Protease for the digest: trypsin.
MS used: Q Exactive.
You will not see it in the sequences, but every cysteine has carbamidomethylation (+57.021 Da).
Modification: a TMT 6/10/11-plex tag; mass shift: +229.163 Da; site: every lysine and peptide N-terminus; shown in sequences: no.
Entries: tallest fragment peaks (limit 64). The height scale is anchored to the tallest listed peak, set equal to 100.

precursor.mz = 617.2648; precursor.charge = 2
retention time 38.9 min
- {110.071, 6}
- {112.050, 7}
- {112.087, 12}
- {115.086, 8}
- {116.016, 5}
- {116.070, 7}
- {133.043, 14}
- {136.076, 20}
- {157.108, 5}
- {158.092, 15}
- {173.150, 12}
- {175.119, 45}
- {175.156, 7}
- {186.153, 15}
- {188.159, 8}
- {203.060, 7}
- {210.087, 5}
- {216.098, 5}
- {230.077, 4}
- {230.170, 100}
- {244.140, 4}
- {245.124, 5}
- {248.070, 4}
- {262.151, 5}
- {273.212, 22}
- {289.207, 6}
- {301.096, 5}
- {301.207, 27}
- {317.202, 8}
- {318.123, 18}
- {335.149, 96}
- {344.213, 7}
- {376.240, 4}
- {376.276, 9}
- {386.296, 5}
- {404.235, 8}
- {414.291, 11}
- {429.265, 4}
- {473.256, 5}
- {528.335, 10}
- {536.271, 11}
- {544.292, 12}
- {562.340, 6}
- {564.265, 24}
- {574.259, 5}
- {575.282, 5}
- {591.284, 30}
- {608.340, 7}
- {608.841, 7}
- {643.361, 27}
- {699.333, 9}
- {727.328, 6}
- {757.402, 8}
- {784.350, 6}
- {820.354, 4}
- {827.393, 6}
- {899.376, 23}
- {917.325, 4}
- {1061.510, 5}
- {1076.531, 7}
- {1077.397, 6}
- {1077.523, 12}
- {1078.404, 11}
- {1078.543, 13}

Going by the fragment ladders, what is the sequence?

Converting the precursor at m/z 617.2648 (2+) to neutral mass gives 1232.515 Da.

y ladder from the C-terminus, baseline water + proton = 19.018:
y1 175.119: +156.101 = R
y2 335.149: +160.030 = C(+57.02)
y ion 917.325: +582.176 = a gap, not read here
Delta mass, final y ion to intact peptide (MH+): 316.20 = S with the terminal +229.16

b ladder, starting at 1.007 for a proton, read from the N-terminus:
b1 317.202: +316.195 = S with the terminal +229.16
b2 404.235: +87.033 = S
b3 564.265: +160.030 = C(+57.02)
b4 727.328: +163.063 = Y
b5 784.350: +57.022 = G
b6 899.376: +115.026 = D
MH+ minus water minus the last b ion: 316.14 = a gap that may be C(+57.02) + R (this step gives no order)

This spectrum was matched to SSCYGDCR, which has a computed mass of 1232.512 Da.

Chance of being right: 0.99
Fragment assignments: 112.087 is imm R-NH3 | 133.043 is imm C(cam) | 136.076 is imm Y | 157.108 is y1-H2O | 158.092 is y1-NH3 | 175.119 is y1 | 230.170 is cleaved tag | 289.207 is a1 | 317.202 is b1 | 318.123 is y2-NH3 | 335.149 is y2 | 376.240 is a2 | 404.235 is b2 | 536.271 is a3 | 564.265 is b3 | 699.333 is a4 | 727.328 is b4 | 784.350 is b5 | 899.376 is b6 | 917.325 is y7
Further peaks fit a co-eluting peptide: AINDNTNSR (2+), giving 262.151 is y2 | 414.291 is b2 | 528.335 is b3 | 591.284 is y5 | 643.361 is b4 | 757.402 is b5 | 820.354 is y7